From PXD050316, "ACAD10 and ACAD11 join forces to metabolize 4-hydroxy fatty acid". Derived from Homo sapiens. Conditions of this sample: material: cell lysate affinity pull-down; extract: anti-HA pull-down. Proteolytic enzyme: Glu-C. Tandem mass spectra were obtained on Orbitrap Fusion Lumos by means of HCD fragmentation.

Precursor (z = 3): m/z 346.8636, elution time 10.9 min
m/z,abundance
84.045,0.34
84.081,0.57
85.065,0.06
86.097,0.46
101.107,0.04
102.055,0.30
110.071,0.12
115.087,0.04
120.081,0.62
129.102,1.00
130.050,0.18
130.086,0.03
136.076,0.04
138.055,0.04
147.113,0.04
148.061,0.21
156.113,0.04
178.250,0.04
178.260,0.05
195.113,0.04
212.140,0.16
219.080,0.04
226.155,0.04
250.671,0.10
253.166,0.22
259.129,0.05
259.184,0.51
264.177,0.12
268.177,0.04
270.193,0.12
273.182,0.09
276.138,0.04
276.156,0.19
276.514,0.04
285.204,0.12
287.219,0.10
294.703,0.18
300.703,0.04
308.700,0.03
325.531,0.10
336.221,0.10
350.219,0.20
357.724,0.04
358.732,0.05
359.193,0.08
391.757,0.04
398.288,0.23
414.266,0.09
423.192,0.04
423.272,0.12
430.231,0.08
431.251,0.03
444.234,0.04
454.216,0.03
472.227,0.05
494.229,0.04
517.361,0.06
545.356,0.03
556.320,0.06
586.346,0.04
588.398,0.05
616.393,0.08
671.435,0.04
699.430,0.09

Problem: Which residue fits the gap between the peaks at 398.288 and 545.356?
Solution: Difference 147.068, in line with phenylalanine (F) (residue mass 147.068).

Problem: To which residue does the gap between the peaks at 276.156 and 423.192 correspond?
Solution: It works out to 147.036, which fits methionine (M) with oxidation (residue mass 147.035).

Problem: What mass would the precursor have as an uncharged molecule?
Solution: (m/z − 1.00728) × 3 = 1037.569 Da.

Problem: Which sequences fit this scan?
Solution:
#1 IRKFAM[+15.9949]KE	0.99

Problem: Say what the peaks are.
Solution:
84.045 immonium E-H2O
84.081 immonium K-NH3
86.097 immonium L/I
101.107 immonium K
102.055 immonium E
120.081 immonium F
130.050 y1-H2O
148.061 y1
253.166 b2-NH3
259.129 y2-NH3
264.177 b4-H2O(2+)
270.193 b2
273.182 b4(2+)
276.156 y2
308.700 b5(2+)
325.531 parent-CH4SO(3+)
359.193 y3-CH4SO
398.288 b3
423.192 y3
430.231 y4-CH4SO
494.229 y4
517.361 a4
545.356 b4
588.398 a5
616.393 b5
699.430 b6-CH4SO

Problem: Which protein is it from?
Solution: Large ribosomal subunit protein eL31 (RPL31, P62899), residues 49 to 56.